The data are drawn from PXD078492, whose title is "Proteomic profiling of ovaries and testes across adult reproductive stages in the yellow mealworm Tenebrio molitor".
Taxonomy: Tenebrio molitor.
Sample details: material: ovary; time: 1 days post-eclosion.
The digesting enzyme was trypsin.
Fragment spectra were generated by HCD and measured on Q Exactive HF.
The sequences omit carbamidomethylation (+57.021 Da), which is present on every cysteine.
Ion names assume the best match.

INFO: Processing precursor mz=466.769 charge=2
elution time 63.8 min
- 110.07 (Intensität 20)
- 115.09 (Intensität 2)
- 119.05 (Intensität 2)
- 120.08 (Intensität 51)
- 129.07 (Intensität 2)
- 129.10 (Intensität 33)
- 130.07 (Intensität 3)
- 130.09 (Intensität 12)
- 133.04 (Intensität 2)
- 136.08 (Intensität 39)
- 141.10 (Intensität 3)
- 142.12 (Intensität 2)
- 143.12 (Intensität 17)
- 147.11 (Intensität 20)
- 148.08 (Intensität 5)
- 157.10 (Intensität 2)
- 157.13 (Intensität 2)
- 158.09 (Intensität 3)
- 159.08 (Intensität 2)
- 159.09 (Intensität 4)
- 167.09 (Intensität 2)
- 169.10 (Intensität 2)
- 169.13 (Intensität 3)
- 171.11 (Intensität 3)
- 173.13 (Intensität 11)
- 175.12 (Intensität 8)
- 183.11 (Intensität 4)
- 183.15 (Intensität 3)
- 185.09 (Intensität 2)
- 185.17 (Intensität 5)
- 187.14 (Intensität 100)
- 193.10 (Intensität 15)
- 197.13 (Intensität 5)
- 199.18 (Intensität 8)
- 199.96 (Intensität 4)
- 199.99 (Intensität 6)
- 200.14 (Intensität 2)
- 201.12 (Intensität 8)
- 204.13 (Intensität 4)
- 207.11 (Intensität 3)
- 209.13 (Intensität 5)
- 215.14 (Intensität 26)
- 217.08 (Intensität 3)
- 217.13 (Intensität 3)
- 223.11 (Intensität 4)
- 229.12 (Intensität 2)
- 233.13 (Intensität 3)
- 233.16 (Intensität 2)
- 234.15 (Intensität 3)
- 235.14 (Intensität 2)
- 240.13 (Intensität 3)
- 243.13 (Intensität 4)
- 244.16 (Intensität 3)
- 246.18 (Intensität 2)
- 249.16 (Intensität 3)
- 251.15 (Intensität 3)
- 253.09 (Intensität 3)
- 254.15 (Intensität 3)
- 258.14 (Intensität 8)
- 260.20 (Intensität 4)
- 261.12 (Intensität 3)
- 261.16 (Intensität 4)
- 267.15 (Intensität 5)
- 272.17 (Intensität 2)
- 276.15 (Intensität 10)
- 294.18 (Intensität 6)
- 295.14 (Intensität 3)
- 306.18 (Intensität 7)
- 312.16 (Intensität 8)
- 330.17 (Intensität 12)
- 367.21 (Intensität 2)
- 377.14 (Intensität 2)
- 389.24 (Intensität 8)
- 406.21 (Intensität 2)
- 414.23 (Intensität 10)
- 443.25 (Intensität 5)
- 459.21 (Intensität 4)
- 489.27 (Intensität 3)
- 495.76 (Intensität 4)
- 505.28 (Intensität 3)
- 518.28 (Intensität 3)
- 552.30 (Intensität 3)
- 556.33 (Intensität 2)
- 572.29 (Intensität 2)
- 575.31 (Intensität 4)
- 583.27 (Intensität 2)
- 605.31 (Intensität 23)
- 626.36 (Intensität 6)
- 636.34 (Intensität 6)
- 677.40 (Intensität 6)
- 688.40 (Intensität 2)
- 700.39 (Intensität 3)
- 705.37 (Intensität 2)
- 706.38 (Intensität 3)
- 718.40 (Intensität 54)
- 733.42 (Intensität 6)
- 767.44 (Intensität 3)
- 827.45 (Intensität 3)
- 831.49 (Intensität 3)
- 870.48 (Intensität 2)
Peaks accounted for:
y1: 147.11
y2: 276.15
y3: 389.24
y4: 518.28
y5: 605.31
y6: 718.40
y7: 831.49
b2: 215.14
y1-H2O: 129.10
y1-NH3: 130.09
y2-H2O: 258.14
y6-H2O: 700.39
b2-H2O: 197.13
a2: 187.14
LSE-H2O internal: 312.16
LSE internal: 330.17
LLSE internal: 443.25
SEIE internal: 459.21
Peptide candidates:
* TLLSEIEK: secure, 99%
Chemical formula: C41H73N9O15 | Calculated monoisotopic mass: 931.5226 Da | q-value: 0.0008 | Protein match: Mothers against decapentaplegic homolog (GEV33_003281, A0A8J6HRH8) | Residues: 339-346 | Organism: Tenebrio molitor | Neutral mass: 931.523 Da